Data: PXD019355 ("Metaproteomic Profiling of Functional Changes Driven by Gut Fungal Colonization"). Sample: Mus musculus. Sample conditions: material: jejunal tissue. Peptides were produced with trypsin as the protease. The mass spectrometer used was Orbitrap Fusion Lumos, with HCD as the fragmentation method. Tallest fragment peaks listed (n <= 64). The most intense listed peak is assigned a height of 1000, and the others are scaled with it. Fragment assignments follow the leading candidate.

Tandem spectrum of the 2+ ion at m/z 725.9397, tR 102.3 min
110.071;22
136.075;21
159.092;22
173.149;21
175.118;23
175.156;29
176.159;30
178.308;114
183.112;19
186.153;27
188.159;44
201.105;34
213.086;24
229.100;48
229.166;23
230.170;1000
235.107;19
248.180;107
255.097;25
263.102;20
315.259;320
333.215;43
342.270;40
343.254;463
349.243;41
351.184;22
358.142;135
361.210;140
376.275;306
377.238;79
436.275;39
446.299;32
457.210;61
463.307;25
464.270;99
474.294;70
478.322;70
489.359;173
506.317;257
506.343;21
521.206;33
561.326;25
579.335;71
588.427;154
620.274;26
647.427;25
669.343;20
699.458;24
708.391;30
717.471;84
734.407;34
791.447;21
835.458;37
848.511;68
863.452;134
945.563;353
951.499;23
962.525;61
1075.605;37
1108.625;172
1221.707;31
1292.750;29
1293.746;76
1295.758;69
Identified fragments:
376.275 y1
489.359 y2
588.427 y3
717.471 y4
848.511 y5
945.563 y6
1108.625 y7
343.254 b1
506.317 b2
734.407 b4
863.452 b5
962.525 b6
1075.605 b7
699.458 y4-H2O
315.259 a1
478.322 a2
835.458 a5
201.105 internal-PM-CO
229.100 internal-PM
358.142 internal-PME
457.210 internal-PMEV
521.206 internal-YPME
136.075 Imm-Y
230.170 intact tag
Possible peptides: {"[TMT6plex]-IYPMEVLK[TMT6plex]": "99%"}
Modifications: a TMT 6/10/11-plex tag on the N-terminus and a TMT 6/10/11-plex tag on K8
Chemical formula: C63[13C]8H117N11[15N]2O16S
Share of listed intensity explained: 71%
Backbone bonds with an ion: 7 of 7
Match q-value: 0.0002
Cleavage: one end was not made by the enzyme